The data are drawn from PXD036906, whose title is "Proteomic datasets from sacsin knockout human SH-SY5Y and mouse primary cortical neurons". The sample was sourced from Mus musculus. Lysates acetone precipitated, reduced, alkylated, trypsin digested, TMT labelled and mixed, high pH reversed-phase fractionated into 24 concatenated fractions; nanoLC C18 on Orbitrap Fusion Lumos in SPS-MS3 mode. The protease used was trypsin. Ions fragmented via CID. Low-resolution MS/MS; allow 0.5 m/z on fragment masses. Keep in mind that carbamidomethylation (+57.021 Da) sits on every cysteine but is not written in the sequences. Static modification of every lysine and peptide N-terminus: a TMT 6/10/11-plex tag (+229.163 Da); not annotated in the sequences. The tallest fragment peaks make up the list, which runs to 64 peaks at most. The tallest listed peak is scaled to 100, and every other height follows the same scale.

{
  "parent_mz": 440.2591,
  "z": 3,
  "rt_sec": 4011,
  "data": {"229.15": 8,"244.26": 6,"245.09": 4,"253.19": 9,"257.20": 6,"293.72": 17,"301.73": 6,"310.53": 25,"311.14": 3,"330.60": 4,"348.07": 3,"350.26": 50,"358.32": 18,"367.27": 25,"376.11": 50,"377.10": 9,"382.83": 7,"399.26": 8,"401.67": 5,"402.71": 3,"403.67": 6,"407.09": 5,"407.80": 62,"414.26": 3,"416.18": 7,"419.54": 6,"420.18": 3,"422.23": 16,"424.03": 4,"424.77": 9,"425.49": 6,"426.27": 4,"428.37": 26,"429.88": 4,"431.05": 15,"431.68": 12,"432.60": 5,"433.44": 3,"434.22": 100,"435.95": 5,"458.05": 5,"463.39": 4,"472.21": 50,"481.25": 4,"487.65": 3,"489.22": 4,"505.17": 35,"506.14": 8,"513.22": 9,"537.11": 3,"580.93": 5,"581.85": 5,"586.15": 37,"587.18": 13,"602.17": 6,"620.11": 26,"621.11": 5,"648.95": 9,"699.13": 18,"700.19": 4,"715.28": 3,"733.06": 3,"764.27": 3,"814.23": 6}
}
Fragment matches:
y1 376.11
y2 505.17
y2++ 253.19
y3 620.11
y3++ 310.53
y4++ 367.27
y5++ 431.05
y6++ 487.65
b2 458.05
b3 586.15
b3++ 293.72
b4 699.13
b4++ 350.26
b5 814.23
b5++ 407.80
b6++ 472.21
y3-H2O 602.17
y5-H2O++ 422.23
p-H2O+++ 434.22
y1 isotope 377.10
y2 isotope 506.14
b3 isotope 587.18
y3 isotope 621.11
b4 isotope 700.19
Suggested sequence: DLQLDEK (prob. 99%)
Chemical formula: C52[13C]8H101N11[15N]2O19; Error: +0.7 ppm; Share of listed intensity explained: 71%; Bonds covered: 6 of 6; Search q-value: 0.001; Source protein: Ral GTPase-activating protein subunit alpha-1 (Ralgapa1, Q6GYP7); Residues: 1016-1022; Neutral mass: 1317.755 Da; Order not shown by the fragments: none